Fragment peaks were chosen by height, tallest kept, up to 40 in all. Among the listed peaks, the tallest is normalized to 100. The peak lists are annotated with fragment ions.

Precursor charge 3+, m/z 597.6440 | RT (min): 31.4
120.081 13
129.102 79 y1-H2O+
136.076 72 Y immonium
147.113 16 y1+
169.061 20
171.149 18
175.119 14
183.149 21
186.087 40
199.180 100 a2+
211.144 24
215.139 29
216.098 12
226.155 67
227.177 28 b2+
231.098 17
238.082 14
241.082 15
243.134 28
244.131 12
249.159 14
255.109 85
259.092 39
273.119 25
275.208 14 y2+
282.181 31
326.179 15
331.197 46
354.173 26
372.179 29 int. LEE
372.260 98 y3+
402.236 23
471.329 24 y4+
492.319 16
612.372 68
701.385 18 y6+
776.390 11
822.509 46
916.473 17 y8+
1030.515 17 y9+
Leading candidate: LLEELYNSQDDVPKK [0.99]
Modified residues: none
Formula: C79H127N19O28
Calculated monoisotopic mass: 1789.9098 Da
Precursor mass error: +0.2 ppm
Matched intensity: 39%
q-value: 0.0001
Measured neutral mass: 1789.910 Da
Order not fixed by the main ion series: E3-Y6, S8-Q9

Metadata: Sample conditions: organism: Alternaria alternata; material: resting conidia. Cleaved with trypsin. Recorded on Q Exactive.